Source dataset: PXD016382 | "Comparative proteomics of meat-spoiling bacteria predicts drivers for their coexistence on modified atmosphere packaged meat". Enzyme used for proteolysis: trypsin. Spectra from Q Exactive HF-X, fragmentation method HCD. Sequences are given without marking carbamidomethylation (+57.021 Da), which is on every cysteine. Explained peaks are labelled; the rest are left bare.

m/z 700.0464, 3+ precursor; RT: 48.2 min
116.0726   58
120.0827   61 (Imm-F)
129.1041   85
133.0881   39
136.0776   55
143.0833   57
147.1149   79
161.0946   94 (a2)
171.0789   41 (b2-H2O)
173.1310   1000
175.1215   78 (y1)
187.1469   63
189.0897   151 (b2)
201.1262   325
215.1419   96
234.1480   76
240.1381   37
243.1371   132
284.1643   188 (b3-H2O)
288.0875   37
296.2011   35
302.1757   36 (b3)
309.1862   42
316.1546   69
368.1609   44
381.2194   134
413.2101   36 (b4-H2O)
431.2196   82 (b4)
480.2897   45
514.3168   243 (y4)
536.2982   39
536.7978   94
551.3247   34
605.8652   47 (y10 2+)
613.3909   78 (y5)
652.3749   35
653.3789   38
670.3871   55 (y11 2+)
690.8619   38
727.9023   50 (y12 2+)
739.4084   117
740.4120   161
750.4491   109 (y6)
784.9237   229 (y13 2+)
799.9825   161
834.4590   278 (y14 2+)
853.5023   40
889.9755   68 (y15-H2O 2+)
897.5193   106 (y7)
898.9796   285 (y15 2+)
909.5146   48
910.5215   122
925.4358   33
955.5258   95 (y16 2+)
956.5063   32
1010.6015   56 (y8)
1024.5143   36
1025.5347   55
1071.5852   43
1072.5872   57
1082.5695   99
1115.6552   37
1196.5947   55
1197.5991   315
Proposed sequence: STIEVNDESLLFHVPNKR
Conf.: very high, 99%
Mods: none | Mass error: +15.2 ppm | Matched intensity: 37% | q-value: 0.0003 | Stretches of unproven order: S1-T2, S9-L10, P15-K17
Further peaks fit a co-eluting peptide: SIDGDGLSTAVFSK, charge 2, m/z 698.86; its peaks: 147.1149 is y1, 201.1262 is b2, 234.1480 is y2, 316.1546 is b3, 381.2194 is y3, 480.2897 is y4, 551.3247 is y5, 652.3749 is y6, 739.4084 is y7, 909.5146 is y9, 1196.5947 is y12